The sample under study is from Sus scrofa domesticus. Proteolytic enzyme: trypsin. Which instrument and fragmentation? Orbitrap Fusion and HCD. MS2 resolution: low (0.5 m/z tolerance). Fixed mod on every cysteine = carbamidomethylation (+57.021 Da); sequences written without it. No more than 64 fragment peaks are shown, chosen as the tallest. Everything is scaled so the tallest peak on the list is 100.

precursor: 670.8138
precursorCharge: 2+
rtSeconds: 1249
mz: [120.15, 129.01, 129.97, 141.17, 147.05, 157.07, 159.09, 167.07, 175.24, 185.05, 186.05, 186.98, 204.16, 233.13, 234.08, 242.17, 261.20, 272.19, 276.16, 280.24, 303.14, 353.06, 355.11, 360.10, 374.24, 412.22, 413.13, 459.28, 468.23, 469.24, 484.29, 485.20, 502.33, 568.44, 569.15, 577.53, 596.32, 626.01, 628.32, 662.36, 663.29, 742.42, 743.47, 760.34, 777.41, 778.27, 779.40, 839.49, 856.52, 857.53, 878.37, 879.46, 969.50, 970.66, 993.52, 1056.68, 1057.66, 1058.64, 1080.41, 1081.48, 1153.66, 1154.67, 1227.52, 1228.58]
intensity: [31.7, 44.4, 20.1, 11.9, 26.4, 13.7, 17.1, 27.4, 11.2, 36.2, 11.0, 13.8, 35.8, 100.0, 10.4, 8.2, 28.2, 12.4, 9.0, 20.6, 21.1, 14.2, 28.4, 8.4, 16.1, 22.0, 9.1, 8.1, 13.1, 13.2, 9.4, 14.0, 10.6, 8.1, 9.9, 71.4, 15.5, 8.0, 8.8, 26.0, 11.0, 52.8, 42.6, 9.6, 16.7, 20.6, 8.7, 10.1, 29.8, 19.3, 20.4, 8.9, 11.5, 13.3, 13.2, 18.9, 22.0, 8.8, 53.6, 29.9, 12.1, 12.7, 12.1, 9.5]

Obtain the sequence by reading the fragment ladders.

Precursor record: m/z 670.8138 | charge 2+ | neutral mass 1339.613 Da.

y-ion ladder, read starting at the C-terminus, from H2O plus a proton (19.018):
y1 147.05: +128.03 = K/Q
y2 204.16: +57.11 = G
y3 303.14: +98.98 = V
y4 374.24: +71.10 = A
y5 502.33: +128.09 = K/Q
y7 777.41: +275.08 = a gap that fits C(+57.02) + D, or F + K/Q, or K/Q + M(+15.99) (order open)
y8 878.37: +100.96 = T
y9 993.52: +115.15 = D
y10 1080.41: +86.89 = S
y11 1227.52: +147.11 = F
From the end of the y ladder to the whole peptide (MH+): 113.10 = L/I

What the steps support is LFSDT[gap 275.08](K/Q)AVG(K/Q); they leave the rest open. Leu and Ile weigh the same, so both are written L.

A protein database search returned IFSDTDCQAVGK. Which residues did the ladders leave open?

- DC[Carbamidomethyl]: calculated 275.058, observed 275.08
Peptide mass: 1339.608 Da (calculated).

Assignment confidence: 0.99
Ion assignments:
- a2, 233.13
- y10, 1080.41
- y1-H2O, 129.01
- y2, 204.16
- imm. F, 120.15
- y10 iso1, 1081.48
- b2, 261.20
- y1, 147.05
- y3, 303.14
- y8, 878.37
- y7, 777.41
- y4, 374.24
- y9, 993.52
- y11, 1227.52
- y5, 502.33
- y7-NH3, 760.34
- y11 iso1, 1228.58
- y5-H2O, 484.29
- y8 iso1, 879.46